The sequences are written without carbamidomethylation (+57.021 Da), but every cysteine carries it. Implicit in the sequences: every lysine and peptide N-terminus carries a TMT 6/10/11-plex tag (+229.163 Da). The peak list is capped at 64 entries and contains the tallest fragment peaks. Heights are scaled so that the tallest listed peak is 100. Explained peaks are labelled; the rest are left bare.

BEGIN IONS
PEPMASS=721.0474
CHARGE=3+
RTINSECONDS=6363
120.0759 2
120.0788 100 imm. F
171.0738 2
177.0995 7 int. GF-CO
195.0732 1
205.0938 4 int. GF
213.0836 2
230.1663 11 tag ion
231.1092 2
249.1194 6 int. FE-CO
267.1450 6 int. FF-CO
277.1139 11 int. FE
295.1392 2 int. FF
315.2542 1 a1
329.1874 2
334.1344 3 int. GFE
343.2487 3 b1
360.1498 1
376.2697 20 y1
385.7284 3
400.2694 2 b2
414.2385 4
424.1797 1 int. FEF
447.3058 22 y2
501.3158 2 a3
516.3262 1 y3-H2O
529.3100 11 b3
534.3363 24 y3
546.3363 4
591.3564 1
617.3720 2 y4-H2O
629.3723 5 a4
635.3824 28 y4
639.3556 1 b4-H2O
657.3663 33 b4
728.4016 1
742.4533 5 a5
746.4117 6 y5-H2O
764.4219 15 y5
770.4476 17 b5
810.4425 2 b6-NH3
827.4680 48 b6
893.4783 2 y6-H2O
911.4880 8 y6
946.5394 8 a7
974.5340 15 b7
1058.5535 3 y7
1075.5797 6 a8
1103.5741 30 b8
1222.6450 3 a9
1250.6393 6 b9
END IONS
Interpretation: LGEQLGFEFFETSAK
Probability: 99%
Modified residues: only the fixed ones | Mass error: -14.1 ppm | Backbone bonds with an ion: 14 of 14 | From protein: Ras-related protein Rab-3C (Rab3c, P62823) | Taxon: Mus musculus | Neutral mass: 2160.120 Da | Stretches of unproven order: none

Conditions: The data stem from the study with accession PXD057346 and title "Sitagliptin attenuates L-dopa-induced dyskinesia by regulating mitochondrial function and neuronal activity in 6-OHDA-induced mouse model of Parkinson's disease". The sample under study is from Mus musculus. Sample details: run type: fraction series; material: striatum; mixed conditions: vehicle + L-dopa and sitagliptin + L-dopa; fraction: fraction 07. Cleaved with trypsin. The measurements used Orbitrap Exploris 240 as the mass spectrometer and HCD for fragmentation.